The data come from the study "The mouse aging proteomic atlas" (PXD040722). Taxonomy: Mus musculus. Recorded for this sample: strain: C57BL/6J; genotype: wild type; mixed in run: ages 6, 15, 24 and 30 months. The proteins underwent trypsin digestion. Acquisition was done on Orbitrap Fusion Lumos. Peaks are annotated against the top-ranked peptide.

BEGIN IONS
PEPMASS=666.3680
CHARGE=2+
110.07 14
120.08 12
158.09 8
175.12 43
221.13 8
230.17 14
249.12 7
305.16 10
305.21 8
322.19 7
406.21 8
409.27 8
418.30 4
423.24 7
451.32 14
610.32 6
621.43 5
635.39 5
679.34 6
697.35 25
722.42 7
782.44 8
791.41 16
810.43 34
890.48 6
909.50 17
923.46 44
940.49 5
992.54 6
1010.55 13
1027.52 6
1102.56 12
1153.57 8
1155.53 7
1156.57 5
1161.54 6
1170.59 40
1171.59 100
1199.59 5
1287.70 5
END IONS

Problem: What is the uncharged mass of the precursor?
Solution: Neutral mass: 1330.721 Da; formula: (m/z − 1.00728) × 2.

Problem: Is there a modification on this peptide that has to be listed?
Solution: Yes, it bears a TMTpro tag on the N-terminus and dioxidation on W2.

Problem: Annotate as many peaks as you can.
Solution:
y7-NH3 923.46
y1 175.12
b4 810.43
b3 697.35
b5 909.50
b6 1010.55
imm. F 120.08
y2-NH3 305.16
internal TF-CO 221.13
y1-NH3 158.09
y3-NH3 406.21
cleaved tag 305.21
a4 782.44
y2 322.19
y3 423.24
y6 722.42
internal TF 249.12
b6-H2O 992.54
b2 610.32
b3-H2O 679.34
y7 940.49
y5 635.39

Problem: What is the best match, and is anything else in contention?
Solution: (+304.21)-SW(+31.99)SLVTFR, fairly high

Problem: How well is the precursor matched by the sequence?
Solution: Error +0.6 ppm vs. calculated m/z 666.3676.

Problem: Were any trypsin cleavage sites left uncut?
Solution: Zero.

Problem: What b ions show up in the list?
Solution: b2, b3, b4, b5 and b6.